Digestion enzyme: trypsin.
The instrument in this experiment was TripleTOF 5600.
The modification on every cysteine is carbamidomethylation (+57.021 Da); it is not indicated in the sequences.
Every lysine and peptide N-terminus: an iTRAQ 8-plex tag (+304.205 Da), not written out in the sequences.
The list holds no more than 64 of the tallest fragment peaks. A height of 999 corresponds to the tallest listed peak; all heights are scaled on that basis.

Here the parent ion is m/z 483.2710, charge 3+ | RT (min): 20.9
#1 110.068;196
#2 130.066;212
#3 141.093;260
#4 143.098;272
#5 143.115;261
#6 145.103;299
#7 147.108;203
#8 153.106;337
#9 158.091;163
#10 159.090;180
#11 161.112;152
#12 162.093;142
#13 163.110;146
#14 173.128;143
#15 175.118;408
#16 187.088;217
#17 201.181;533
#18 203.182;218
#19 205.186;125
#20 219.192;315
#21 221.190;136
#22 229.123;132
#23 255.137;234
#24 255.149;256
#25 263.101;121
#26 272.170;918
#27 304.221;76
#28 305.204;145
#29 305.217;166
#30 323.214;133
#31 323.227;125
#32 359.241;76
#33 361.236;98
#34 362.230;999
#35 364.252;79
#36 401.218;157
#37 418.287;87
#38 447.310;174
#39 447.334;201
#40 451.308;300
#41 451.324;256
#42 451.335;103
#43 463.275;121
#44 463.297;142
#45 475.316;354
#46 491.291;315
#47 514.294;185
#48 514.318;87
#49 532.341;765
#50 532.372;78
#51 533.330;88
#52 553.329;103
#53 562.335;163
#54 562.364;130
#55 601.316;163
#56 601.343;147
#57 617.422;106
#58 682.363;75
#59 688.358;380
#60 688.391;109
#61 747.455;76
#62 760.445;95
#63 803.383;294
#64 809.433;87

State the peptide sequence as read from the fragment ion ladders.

The 3+ precursor ion, m/z 483.2710, has neutral mass 1446.791 Da.

Take water plus a proton (19.018) as the start and read the y series from the C-terminus:
y1 175.118: +156.100 = R
y2 272.170: +97.052 = P
y4 514.294: +242.124 = tentatively E + L/I, order unknown
y6 688.358: +174.064 = perhaps S + S
y7 803.383: +115.025 = D
Going from the last y ion to the whole peptide (MH+): 644.42 = a stretch of undetermined residues

b series read N-terminus first; origin at a proton (1.007):
b1 362.230: +361.223 = G with the terminal +304.21
b2 475.316: +113.086 = L/I
b3 532.341: +57.025 = G
b5 760.445: +228.104 = tentatively D + L/I, or E + V, or M + P, or N + N, order unknown

Between the cleavages of b 532.341 and y 803.383, by the precursor mass: 113.08 = L/I

From these steps alone: GLGLD[gap 174.064][gap 242.124]PR. L stands for leucine or isoleucine, which have the same mass.

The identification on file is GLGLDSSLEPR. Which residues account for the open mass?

SS weighs 174.064, for the gap of 174.064.
LE weighs 242.127, for the gap of 242.124.
Total: 1446.799 Da calculated, 1446.791 Da from the precursor.

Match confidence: firm
Annotation:
ion	m/z
y1-NH3	158.091
y1	175.118
y2	272.170
b1	362.230
b2	475.316
y4	514.294
b3	532.341
y6	688.358
b5	760.445
y7	803.383